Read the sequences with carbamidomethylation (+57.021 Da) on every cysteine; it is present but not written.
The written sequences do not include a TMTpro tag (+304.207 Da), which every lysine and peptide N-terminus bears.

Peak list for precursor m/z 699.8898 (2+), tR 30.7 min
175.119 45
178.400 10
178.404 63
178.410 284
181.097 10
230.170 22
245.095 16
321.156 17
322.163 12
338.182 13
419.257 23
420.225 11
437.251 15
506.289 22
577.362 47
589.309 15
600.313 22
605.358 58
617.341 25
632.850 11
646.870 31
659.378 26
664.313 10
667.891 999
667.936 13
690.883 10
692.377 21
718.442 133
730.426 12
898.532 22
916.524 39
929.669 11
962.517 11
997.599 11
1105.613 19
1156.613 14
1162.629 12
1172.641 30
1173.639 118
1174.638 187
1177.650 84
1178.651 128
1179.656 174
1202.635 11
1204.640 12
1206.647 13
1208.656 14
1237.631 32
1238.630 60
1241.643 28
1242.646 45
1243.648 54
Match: NSVLPM(ox)VYR, 90%
Modified residues: oxidation on M6
Elemental formula: C56[13C]7H104N14[15N]2O17S
Calculated mass: 1397.7662 Da
Bond coverage: 7 of 8
Source protein: SCY1-like protein 2 (SCYL2, Q6P3W7)
Taxon: Homo sapiens
Order taken from the database: P5-M6
Fragment assignments:
y1 +R: 175.119
y2 +Y: 338.182
y3 +V: 437.251
b1 +N: 419.257
b2 +S: 506.289
b3 +V: 605.358
b4 +L: 718.442
y2-NH3: 321.156
y3-NH3: 420.225
y5-CH4SO: 617.341
y5-NH3: 664.313
y6-CH4SO: 730.426
y8-CH4SO: 916.524
b6-CH4SO: 898.532
b7-CH4SO: 997.599
b8-H2O: 1206.647
a3: 577.362
parent-CH4SO++: 667.891
parent-H2O++: 690.883

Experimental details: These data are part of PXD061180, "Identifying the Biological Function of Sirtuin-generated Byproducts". In terms of species, the sample is from Homo sapiens. Sample details: strain: HCT116; material: cell lysate; extract: soluble fraction after 48-58 °C heat gradient; multiplexed treatments: water control, O-acetyl-ADP-ribose, ADP-ribose, nicotinamide, NAD, AMP (1 mM each). Proteins were subjected to digestion with trypsin. Precursors were fragmented using HCD; instrument: Orbitrap Fusion Lumos.